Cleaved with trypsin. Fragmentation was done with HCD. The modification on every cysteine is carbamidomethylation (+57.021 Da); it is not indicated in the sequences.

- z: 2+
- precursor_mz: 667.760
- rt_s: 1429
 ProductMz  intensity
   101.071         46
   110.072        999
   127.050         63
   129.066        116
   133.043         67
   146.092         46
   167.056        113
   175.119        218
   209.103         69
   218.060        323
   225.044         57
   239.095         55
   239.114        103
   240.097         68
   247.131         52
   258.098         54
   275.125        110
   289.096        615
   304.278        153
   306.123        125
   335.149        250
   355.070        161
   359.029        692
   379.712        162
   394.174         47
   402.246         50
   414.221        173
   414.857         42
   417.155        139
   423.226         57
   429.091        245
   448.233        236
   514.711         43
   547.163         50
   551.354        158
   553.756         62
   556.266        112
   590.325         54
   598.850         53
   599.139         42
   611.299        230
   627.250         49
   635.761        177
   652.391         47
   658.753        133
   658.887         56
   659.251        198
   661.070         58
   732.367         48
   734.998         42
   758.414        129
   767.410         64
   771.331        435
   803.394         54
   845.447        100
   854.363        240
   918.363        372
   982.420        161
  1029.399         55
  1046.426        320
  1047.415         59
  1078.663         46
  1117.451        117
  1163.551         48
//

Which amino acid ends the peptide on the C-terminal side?
That is arginine (R).

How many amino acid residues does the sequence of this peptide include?
The peptide is 10 residues long.

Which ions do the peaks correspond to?
- imm(Q), 101.071
- a1, 133.043
- y1, 175.119
- b2, 218.060
- b3, 289.096
- y2, 335.149
- b4, 417.155
- y3, 448.233
- b5-NH3, 547.163
- y4, 611.299
- precursor-CH4SO++, 635.761
- precursor-H2O++, 658.753
- precursor-NH3++, 659.251
- y5, 771.331
- y6-CH4SO, 854.363
- y6, 918.363
- y7-CH4SO, 982.420
- y7-NH3, 1029.399
- y7, 1046.426
- y8, 1117.451

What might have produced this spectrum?
CGAQM[+15.9949]CYLCR (99%)

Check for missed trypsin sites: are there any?
There are none.